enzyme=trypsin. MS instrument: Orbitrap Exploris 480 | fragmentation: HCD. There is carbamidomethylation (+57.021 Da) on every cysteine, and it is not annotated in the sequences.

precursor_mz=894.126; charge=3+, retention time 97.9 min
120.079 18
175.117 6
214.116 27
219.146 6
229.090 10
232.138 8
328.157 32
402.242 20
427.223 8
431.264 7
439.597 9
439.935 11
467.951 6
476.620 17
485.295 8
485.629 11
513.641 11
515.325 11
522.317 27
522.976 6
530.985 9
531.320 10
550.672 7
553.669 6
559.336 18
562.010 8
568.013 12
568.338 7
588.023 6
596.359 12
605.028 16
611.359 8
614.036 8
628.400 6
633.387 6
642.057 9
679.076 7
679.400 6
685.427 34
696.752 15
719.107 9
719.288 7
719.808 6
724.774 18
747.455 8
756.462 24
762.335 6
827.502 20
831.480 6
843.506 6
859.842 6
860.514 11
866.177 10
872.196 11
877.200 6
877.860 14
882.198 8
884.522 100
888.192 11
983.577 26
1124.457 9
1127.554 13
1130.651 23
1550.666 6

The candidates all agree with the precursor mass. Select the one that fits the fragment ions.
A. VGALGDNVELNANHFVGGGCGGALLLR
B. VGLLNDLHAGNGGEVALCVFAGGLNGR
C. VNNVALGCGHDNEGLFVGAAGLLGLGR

C = VNNVALGCGHDNEGLFVGAAGLLGLGR. Matched b and y ions by option: 1 for A, 2 for B and 13 for C.

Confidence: high, 99%
Peak labels:
mz,ion
120.079,imm. F
175.117,y1
214.116,b2
229.090,NN internal
232.138,y2
328.157,b3
402.242,y4
427.223,b4
515.325,y5
628.400,y6
685.427,y7
756.462,y8
827.502,y9
884.522,y10
983.577,y11
1127.554,y23 2+
1130.651,y12
1550.666,b15